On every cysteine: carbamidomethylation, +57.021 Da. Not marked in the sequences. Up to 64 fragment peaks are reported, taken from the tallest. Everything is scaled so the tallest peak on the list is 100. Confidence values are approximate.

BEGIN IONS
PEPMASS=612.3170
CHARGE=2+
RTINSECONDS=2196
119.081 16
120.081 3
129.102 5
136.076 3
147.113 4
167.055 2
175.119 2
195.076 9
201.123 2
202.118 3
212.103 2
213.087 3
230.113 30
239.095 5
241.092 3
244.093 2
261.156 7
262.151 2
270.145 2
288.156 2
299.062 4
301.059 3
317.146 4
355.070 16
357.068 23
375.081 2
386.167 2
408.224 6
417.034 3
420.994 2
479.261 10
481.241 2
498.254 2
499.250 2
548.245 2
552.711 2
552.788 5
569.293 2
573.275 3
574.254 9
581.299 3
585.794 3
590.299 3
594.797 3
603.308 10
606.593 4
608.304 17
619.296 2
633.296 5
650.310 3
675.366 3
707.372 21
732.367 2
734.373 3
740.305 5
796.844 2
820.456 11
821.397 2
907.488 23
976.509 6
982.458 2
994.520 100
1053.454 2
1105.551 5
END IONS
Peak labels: {"147.113": "y1+", "261.156": "y2+", "408.224": "y3+", "479.261": "y4+", "608.304": "y5+", "707.372": "y6+", "820.456": "y7+", "907.488": "y8+", "994.520": "y9+", "230.113": "b2+", "317.146": "b3+", "129.102": "y1-H2O+", "590.299": "y5-H2O+", "976.509": "y9-H2O+", "1105.551": "y10-NH3+", "552.788": "y10-H2O++", "212.103": "b2-H2O+", "213.087": "b2-NH3+", "386.167": "b4-H2O+", "499.250": "b5-H2O+", "202.118": "a2+", "603.308": "precursor-H2O++", "201.123": "internal SL", "270.145": "internal SSL-H2O", "288.156": "internal SSL", "120.081": "imm. F"}
Sequence: TQSSLVEAFNK
Conf.: 0.99
Mods: none
Chemical formula: C53H86N14O19
Monoisotopic mass: 1222.6194 Da
Precursor error: +0.1 ppm
Share of listed intensity explained: 64%
Cleavages seen: 9 of 10
Source protein: Zinc finger protein 687 (ZNF687, Q8N1G0)
Location: 493-503
Species: Homo sapiens
Residues the ladder does not order: T1-Q2

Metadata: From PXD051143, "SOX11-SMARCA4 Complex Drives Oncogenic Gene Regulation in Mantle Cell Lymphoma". Organism(s): Homo sapiens. Sample conditions: strain: JVM2; material: nuclear protein extract; genotype: BioID2 only (control); treatment: doxycycline 0.1 ug/mL and biotin 50 uM; time: 24 h; extract: streptavidin pull-down of biotinylated proteins. Digestion enzyme: trypsin. Spectra from Orbitrap Fusion Lumos, fragmentation method HCD.